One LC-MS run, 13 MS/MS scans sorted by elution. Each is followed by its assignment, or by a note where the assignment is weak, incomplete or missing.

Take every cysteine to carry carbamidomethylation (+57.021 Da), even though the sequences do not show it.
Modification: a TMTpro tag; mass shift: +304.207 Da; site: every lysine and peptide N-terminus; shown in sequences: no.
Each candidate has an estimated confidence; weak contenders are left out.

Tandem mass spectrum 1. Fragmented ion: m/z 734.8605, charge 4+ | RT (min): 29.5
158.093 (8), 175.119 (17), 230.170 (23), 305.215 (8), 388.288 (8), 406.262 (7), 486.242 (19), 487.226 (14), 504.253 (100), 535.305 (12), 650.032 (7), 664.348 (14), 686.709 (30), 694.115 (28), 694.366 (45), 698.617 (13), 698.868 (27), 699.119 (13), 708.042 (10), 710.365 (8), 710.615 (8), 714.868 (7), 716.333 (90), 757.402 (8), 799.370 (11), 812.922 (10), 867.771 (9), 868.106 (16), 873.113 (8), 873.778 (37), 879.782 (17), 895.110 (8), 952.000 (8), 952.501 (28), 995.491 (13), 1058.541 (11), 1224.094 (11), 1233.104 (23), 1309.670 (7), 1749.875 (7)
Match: TEEM[Oxidation]EAKRENPVT[Phospho]PDQNSR selected as M+1, probability 90%
Theoretical neutral mass: 2934.4040 Da
Identified fragments: y4 504.253, y6 716.333, y4-H2O 486.242, y1 175.119, b3 664.348, y4-NH3 487.226, y9-H3PO4 995.491, b2 535.305, y7-H3PO4 799.370, whole tag 305.215, y1-NH3 158.093, b1 406.262

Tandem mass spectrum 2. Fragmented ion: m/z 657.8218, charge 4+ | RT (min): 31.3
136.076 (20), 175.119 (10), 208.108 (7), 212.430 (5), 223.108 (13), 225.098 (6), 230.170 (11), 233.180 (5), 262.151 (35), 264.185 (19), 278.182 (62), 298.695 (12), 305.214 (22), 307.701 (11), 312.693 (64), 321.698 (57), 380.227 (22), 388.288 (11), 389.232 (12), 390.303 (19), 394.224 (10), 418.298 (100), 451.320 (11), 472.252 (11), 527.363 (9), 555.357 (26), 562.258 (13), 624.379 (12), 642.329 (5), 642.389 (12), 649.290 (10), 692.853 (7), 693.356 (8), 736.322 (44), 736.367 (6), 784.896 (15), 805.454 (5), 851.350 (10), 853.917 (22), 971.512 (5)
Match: LHSYSS[Phospho]PSTKN[Deamidated]SSGGGESR selected as M+1, probability 85%
Theoretical neutral mass: 2626.2521 Da
Identified fragments: b1 418.298, b3-H2O(2+) 312.693, b2(2+) 278.182, b3(2+) 321.698, y8 736.322, y2 262.151, b2 555.357, whole tag 305.214, Y immonium 136.076, a1 390.303, y13(2+) 784.896, y6 562.258, b3-H2O 624.379, b3 642.389, y1 175.119, y7 649.290, b4-H2O(2+) 394.224, y9 851.350, a2 527.363, y11(2+) isotope 693.356, y11(2+) 692.853, y12(2+) 736.367, int HS 225.098, b4 805.454, y10(2+) 642.329

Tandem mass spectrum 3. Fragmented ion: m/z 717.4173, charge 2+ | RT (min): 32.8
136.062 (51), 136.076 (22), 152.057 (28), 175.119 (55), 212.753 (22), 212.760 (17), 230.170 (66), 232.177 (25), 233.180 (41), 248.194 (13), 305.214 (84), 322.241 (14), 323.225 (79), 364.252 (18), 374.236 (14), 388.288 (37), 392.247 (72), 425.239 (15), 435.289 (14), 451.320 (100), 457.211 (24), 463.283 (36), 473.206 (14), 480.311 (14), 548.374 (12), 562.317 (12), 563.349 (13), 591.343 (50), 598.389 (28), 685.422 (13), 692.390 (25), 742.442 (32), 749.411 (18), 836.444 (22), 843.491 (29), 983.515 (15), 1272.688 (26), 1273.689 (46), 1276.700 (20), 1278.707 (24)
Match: GTGATGSFK, probability 75%
Identified fragments: y1 451.320, whole tag 305.214, b4 591.343, b2 463.283, y4 742.442, y5 843.491, y2 598.389, b5 692.390, b7 836.444, b6 749.411, b8 983.515, a2 435.289, y3 685.422, a4 563.349

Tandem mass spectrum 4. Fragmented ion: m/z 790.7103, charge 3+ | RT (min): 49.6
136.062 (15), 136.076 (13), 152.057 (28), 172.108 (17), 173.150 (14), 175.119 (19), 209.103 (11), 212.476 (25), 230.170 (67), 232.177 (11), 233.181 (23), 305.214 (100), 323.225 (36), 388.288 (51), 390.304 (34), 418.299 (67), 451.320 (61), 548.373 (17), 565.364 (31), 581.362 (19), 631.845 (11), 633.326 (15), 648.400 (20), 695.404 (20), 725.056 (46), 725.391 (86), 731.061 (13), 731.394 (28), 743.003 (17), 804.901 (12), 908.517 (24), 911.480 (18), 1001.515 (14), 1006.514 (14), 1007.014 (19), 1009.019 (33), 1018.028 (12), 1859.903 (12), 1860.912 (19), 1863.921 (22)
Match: LYNSEES[Phospho]RPYT[Phospho]NK selected as M+1, probability 85% or LYNS[Phospho]EESRPYT[Phospho]NK selected as M+1, probability 5%
Theoretical neutral mass: 2368.0999 Da
Identified fragments, assuming the first: whole tag 305.214, b1 418.299, y1 451.320, a1 390.304, y2 565.364, y5-H3PO4 908.517, b3 695.404, y3-H3PO4 648.400, b2 581.362, b5 911.480, b8-H3PO4(2+) 633.326, Y immonium 136.076

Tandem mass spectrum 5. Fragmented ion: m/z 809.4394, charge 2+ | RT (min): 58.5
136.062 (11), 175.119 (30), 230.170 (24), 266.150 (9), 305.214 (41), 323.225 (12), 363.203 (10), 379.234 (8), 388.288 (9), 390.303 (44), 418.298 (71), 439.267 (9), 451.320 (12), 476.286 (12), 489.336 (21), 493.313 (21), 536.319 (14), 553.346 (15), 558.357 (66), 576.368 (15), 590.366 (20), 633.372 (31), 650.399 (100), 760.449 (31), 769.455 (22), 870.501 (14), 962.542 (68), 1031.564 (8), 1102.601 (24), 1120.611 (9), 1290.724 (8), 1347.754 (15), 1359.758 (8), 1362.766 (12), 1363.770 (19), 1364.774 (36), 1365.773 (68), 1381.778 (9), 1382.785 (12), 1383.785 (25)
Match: IAS[Phospho]PSQPPPALR, probability 95%
Theoretical neutral mass: 1616.8612 Da
Identified fragments: y6 650.399, b1 418.298, y9 962.542, b3-H3PO4 558.357, a1 390.303, whole tag 305.214, precursor-H3PO4(2+) 760.449, y6-NH3 633.372, y1 175.119, y11-H3PO4 1102.601, b2 489.336, y5 553.346, y5-NH3 536.319, b6-H3PO4 870.501, int PPPAL 476.286, int PPPA 363.203, int PPA 266.150, y4-NH3 439.267, int PPAL 379.234, y10-H3PO4 1031.564

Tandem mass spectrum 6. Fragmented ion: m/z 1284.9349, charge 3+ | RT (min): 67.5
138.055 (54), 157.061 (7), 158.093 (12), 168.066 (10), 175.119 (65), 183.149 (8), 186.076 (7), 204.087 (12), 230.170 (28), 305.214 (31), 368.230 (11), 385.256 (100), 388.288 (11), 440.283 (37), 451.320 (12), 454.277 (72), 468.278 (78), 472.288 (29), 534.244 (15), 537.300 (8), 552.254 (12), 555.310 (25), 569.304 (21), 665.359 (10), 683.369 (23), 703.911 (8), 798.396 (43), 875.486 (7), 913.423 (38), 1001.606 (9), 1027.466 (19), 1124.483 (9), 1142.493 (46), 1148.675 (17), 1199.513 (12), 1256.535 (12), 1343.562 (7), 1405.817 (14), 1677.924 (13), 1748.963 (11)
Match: YSQDDNDGGSSSSGASSVAGSQGTVFKDS[Phospho]PLR selected as M+1, probability 99%
Theoretical neutral mass: 3850.7780 Da
Identified fragments: y3 385.256, b1 468.278, y4-H3PO4 454.277, y1 175.119, b7 1142.493, b4 798.396, b5 913.423, a1 440.283, whole tag 305.214, b2 555.310, b3 683.369, y5-H3PO4 569.304, b6 1027.466, y7-H3PO4 1148.675, y4-H2O 534.244, y10-H3PO4 1405.817, y13-H3PO4 1677.924, y4 552.254, b9 1256.535, y1-NH3 158.093, b8 1199.513, y14-H3PO4 1748.963, y3-NH3 368.230, b3-H2O 665.359, y6-H3PO4 1001.606, b7-H2O 1124.483, b2-H2O 537.300, b10 1343.562

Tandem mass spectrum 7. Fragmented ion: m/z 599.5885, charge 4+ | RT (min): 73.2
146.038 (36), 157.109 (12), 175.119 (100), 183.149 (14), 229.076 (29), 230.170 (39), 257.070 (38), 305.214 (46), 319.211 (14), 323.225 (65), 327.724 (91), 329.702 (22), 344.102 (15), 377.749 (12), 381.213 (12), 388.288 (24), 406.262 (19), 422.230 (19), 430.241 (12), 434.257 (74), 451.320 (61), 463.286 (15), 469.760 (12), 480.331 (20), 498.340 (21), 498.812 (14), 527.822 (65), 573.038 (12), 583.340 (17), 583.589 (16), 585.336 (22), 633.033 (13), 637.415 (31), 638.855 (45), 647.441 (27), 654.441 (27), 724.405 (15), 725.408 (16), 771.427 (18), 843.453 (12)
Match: EPM[Oxidation]KDDITGEPLIRR selected as M+1, probability 75% or EP[Oxidation]MKDDITGEPLIRR selected as M+1, probability 10%
Identified fragments, assuming the first: y1 175.119, y5(2+) 327.724, b1 434.257, y9(2+) 527.822, whole tag 305.214, y5-NH3 637.415, y5 654.441, y10(2+) 585.336, int PLIR 480.331, a1 406.262, precursor-CH4SO(4+) 583.340, precursor-CH4SO(4+) isotope 583.589, y5-NH3(2+) 319.211, y1-H2O 157.109

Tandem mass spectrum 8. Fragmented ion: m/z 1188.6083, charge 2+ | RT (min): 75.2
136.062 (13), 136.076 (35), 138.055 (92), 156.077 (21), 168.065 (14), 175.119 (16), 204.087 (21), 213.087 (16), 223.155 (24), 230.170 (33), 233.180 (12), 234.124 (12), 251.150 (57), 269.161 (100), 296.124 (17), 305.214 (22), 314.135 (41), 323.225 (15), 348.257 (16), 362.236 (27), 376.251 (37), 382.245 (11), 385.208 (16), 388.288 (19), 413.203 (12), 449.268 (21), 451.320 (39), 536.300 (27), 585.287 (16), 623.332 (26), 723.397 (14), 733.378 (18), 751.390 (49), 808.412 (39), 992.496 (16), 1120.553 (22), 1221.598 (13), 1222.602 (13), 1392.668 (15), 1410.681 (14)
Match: GSSSQGPSQTSTPTDVTAIHL selected as M+1, probability 99%
Theoretical neutral mass: 2374.1937 Da
Identified fragments: y2 269.161, y2-H2O 251.150, b5 751.390, int PTD 314.135, b6 808.412, b3 536.300, b1 362.236, b4 623.332, b9 1120.553, whole tag 305.214, b2 449.268, b5-H2O 733.378, int PTD-H2O 296.124, int PTDVTA 585.287, b8 992.496, b12-NH3 1392.668, a5 723.397, b10 isotope 1222.602, b10 1221.598, int PTDV 413.203, y3 382.245

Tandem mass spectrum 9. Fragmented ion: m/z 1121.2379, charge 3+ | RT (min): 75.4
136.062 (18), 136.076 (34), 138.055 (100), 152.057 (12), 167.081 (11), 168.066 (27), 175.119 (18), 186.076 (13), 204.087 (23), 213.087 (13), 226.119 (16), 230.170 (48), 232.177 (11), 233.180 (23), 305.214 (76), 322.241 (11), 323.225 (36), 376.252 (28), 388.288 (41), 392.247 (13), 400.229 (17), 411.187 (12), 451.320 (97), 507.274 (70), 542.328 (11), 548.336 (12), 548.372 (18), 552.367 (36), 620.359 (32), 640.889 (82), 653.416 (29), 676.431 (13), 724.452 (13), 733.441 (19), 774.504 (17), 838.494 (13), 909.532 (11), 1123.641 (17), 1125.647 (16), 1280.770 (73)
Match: SDILKDPPS[Phospho]EANSIQS[Phospho]ANATTK selected as M+2, probability 40% or SDILKDPPSEANS[Phospho]IQS[Phospho]ANATTK selected as M+2, probability 40% or SDILKDPPS[Phospho]EANS[Phospho]IQSANATTK selected as M+2, probability 15%
Identified fragments, assuming the first: y1 451.320, b6(2+) 640.889, whole tag 305.214, b6 1280.770, b2 507.274, y2 552.367, b3 620.359, y3 653.416, b4 733.441, int DILK 774.504, y5 838.494, y4 724.452, int DP 213.087, b1 392.247, int KD 548.336, y6 909.532

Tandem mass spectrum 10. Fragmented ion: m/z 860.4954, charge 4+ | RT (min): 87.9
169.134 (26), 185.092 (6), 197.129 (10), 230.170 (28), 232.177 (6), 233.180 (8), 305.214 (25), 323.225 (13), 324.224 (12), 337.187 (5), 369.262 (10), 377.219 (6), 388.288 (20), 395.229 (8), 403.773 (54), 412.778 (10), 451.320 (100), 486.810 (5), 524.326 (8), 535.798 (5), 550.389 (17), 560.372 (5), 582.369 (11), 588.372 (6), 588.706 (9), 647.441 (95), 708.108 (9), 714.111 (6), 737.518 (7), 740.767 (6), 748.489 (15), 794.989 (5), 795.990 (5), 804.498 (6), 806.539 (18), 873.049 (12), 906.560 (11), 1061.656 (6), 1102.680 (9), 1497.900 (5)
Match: KS[Phospho]PSGPVKS[Phospho]PPLSPVGTTPVK selected as M+2, probability 40% or KS[Phospho]PSGPVKSPPLS[Phospho]PVGTTPVK selected as M+2, probability 40% or KS[Phospho]PS[Phospho]GPVKSPPLSPVGTTPVK selected as M+2, probability 5%
Identified fragments, assuming the first: y1 451.320, y3 647.441, b2-H3PO4(2+) 403.773, int PV-CO 169.134, whole tag 305.214, b2-H3PO4 806.539, y2 550.389, y4 748.489, y3(2+) 324.224, y6 906.560, int PV 197.129, b1(2+) 369.262, y8 1102.680, b5-H3PO4(2+) 524.326, int PPLS 395.229, b1 737.518, int PS 185.092, b4-H2O(2+) 535.798

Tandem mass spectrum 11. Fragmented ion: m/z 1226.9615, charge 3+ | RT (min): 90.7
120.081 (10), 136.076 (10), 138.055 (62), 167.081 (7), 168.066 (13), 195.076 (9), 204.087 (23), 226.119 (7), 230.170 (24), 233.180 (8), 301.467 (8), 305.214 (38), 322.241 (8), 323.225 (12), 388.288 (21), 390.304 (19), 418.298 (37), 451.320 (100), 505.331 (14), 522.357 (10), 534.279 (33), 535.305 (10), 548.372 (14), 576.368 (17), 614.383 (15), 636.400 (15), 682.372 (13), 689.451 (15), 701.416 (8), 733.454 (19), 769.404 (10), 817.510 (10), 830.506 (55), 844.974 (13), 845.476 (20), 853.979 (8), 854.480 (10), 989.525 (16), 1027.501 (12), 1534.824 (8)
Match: ISALQFS[Phospho]QEPASDPDPGPRGSPEVPPGGAK selected as M+2, probability 45% or ISALQFSQEPASDPDPGPRGS[Phospho]PEVPPGGAK selected as M+2, probability 30% or ISALQFSQEPAS[Phospho]DPDPGPRGSPEVPPGGAK selected as M+2, probability 10%
Identified fragments, assuming the first: y1 451.320, y6 830.506, whole tag 305.214, b1 418.298, y15-H2O(2+) isotope 845.476, a1 390.304, y5 733.454, b3 576.368, b4 689.451, y4 636.400, b2 505.331, a3 548.372, y15-H2O(2+) 844.974, b5 817.510, y15(2+) isotope 854.480, y2 522.357, F immonium 120.081, y15(2+) 853.979

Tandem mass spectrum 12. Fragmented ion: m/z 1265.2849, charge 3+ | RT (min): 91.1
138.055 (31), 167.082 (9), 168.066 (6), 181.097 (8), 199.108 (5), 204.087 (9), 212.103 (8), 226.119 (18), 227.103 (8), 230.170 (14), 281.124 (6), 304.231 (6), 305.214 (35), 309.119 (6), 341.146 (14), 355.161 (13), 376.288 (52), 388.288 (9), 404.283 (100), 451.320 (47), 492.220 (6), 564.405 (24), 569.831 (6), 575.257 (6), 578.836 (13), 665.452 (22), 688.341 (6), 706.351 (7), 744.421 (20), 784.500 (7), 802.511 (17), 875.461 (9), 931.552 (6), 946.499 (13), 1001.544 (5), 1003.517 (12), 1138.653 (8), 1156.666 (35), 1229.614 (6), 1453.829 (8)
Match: VPQDMAGPEALS[Phospho]PNMCQEPTVPQEHTLK selected as M+1, probability 85%
Theoretical neutral mass: 3791.8219 Da
Identified fragments: b1 404.283, a1 376.288, y1 451.320, whole tag 305.214, y7 1156.666, y2 564.405, y3 665.452, b4 744.421, int PQ 226.119, y4 802.511, int PQD 341.146, int QEP 355.161, b6 946.499, y7(2+) 578.836, b7 1003.517, b5 875.461, int PT-H2O 181.097, int PN 212.103, int PE 227.103, y10 1453.829, y7-H2O 1138.653, int PQEHTL 706.351, y4-H2O 784.500, y5 931.552, y7-H2O(2+) 569.831, b9 1229.614, int PQEH 492.220, int PT 199.108

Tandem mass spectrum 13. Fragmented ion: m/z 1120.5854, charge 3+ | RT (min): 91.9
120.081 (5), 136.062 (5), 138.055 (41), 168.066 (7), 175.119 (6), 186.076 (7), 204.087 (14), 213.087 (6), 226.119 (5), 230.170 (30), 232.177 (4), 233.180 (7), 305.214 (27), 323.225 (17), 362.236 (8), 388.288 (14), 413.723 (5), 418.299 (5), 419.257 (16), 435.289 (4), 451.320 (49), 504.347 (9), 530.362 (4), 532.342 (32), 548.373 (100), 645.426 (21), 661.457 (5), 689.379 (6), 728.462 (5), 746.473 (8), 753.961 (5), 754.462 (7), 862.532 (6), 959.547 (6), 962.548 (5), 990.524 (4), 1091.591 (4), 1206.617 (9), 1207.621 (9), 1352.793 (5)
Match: GGLLTSEEDSGFSTS[Phospho]PKDNSLPK selected as M+1, probability 50% or GGLLTSEEDS[Phospho]GFSTSPKDNSLPK selected as M+1, probability 20% or GGLLTSEEDSGFS[Phospho]TSPKDNSLPK selected as M+1, probability 15% or GGLLTSEEDSGFST[Phospho]SPKDNSLPK selected as M+1, probability 10%
Identified fragments, assuming the first: y2 548.373, y1 451.320, b3 532.342, whole tag 305.214, b4 645.426, b2 419.257, a3 504.347, b9 isotope 1207.621, b9 1206.617, b1 362.236, b5 746.473, y8(2+) isotope 754.462, y6-H2O 959.547, y5 862.532, y8(2+) 753.961, F immonium 120.081, y3 661.457, b7 962.548, b5-H2O 728.462, b8 1091.591, y2-H2O 530.362

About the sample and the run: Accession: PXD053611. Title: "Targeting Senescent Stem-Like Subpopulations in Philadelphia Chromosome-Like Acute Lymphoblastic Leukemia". Sampled organism(s): Mus musculus. The sample: run type: fraction series; material: leukemia cells from xenograft; health: CRLF2-rearranged Ph-like B-cell acute lymphoblastic leukemia; treatment: ruxolitinib in vivo; extract: TiO2 phosphopeptide enrichment; mixed channels: ruxolitinib 0, 3, 7, 28, 56 days in two xenograft models; fraction: 16. Peptides were produced with trypsin as the protease. Spectra were acquired by HCD fragmentation; the instrument was Q Exactive HF.